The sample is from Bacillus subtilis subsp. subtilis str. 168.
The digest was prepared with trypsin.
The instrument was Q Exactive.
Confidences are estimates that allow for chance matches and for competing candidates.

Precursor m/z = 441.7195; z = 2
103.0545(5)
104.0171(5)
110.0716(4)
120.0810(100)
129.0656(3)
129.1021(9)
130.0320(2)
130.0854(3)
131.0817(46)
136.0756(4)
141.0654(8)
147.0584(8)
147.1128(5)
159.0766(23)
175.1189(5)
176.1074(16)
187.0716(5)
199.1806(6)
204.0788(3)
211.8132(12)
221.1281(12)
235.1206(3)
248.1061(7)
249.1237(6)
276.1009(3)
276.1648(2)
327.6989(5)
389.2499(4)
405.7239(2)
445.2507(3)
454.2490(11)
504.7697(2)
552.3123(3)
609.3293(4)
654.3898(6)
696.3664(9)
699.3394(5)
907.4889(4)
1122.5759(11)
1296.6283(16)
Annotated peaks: y1 +R = 175.1189 | y2 +T = 276.1648 | y3 +L = 389.2499 | y4 +Y = 552.3123 | y5 +G = 609.3293 | y6 +S = 696.3664 | b2 +AD = 187.0716 | a2 = 159.0766 | Imm-Y = 136.0756
Shortlist:
  ADSGYLTR: 95%
Modifications: none
Molecular formula: C37H59N11O14
Share of listed intensity explained: 15%
Cleavages seen: 6 of 7
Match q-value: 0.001
From protein: DNA-directed RNA polymerase subunit beta' (rpoC, P37871)
Protein positions: 795-802
Organism: Bacillus subtilis